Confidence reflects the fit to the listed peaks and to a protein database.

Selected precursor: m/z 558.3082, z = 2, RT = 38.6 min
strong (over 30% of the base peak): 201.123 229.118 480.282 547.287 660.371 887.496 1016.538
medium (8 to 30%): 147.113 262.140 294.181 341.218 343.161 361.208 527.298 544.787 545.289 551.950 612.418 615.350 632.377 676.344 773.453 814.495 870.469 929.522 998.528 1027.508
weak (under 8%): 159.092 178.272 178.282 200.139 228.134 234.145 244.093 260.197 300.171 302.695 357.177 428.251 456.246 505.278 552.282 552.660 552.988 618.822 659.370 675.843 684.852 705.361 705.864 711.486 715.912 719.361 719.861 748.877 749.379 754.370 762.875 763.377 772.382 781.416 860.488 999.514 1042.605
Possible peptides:
* VENLLWVDK (confidence 0.99)
Formula: C52H82N12O15
Monoisotopic mass: 1114.6023 Da
Precursor error: -0.4 ppm
From protein: Replication factor C subunit 1 (RFC1, P35251)
Organism: Homo sapiens
Neutral mass: 1114.602 Da
Marked peaks: y_1 at 147.113, y_2 at 262.140, y_3 at 361.208, y_4 at 547.287, y_5 at 660.371, y_6 at 773.453, y_7 at 887.496, y_8 at 1016.538, b_2 at 229.118, b_3 at 343.161, b_4 at 456.246, y_7-17 at 870.469, y_8-18 at 998.528, y_8-17 at 999.514, a_2 at 201.123, a_4 at 428.251, int(NL-28) at 200.139, int(NL) at 228.134, int(EN) at 244.093, int(LW) at 300.171, int(NLL) at 341.218, int(ENL) at 357.177, int(NLLW) at 527.298, imm W at 159.092

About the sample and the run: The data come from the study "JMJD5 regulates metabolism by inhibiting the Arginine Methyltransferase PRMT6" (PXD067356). Species listed for the study: Homo sapiens and Mus musculus. Sample details: genotype: JMJD5 wild type. Enzyme used for proteolysis: trypsin. Spectra from Orbitrap Fusion Lumos, fragmentation method HCD.